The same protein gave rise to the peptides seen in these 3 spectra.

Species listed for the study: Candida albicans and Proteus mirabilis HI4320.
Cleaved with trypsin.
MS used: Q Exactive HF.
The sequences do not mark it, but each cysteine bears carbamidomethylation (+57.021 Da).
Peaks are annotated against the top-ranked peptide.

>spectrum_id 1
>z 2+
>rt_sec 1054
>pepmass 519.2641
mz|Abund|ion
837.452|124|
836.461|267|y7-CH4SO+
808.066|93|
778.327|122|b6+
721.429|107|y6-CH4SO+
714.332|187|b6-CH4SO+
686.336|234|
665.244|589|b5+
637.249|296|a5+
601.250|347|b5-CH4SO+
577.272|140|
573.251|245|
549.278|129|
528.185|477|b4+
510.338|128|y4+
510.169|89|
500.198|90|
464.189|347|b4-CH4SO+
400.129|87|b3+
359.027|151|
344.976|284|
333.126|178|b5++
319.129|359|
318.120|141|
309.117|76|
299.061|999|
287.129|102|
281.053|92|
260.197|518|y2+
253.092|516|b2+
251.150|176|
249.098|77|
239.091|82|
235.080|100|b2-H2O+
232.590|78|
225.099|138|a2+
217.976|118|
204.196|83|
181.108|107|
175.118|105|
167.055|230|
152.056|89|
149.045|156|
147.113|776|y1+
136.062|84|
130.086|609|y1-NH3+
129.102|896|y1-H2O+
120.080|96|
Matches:
#1 HDM[+15.9949]QHLLK - confident

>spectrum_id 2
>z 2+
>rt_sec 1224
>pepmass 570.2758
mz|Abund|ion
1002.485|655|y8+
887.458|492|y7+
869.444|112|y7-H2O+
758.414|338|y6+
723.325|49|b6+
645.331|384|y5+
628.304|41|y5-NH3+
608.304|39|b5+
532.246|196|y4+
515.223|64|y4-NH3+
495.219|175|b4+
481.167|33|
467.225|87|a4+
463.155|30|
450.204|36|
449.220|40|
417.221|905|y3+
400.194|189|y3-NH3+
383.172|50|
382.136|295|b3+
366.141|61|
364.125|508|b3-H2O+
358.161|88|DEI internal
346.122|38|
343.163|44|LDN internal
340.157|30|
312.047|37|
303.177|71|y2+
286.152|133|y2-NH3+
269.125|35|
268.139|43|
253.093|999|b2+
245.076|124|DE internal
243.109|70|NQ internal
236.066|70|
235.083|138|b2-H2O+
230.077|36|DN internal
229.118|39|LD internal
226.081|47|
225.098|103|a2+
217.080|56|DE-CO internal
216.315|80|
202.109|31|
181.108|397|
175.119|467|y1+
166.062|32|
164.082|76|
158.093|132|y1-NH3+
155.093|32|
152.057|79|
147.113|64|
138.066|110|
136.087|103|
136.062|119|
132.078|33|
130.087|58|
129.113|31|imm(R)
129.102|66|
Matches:
#1 HDEILDNQR - confident

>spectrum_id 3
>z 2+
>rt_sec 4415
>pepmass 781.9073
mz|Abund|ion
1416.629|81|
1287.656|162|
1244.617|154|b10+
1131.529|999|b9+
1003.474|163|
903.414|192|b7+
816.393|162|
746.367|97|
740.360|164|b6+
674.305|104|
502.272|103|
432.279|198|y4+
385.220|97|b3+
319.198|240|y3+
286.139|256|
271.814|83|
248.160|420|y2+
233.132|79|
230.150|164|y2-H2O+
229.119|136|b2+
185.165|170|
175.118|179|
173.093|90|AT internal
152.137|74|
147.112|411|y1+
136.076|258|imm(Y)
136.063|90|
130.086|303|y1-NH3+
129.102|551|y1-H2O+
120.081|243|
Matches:
#1 IDRPEEYLDIATK - confident

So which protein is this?
UPF0227 protein PMI0874 (PMI0874, B4EVE8, Proteus mirabilis).

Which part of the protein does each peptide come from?
HDMQHLLK (41-48), IDRPEEYLDIATK (101-113), HDEILDNQR (133-141).

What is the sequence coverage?
Coverage = 30/181 residues = 17%.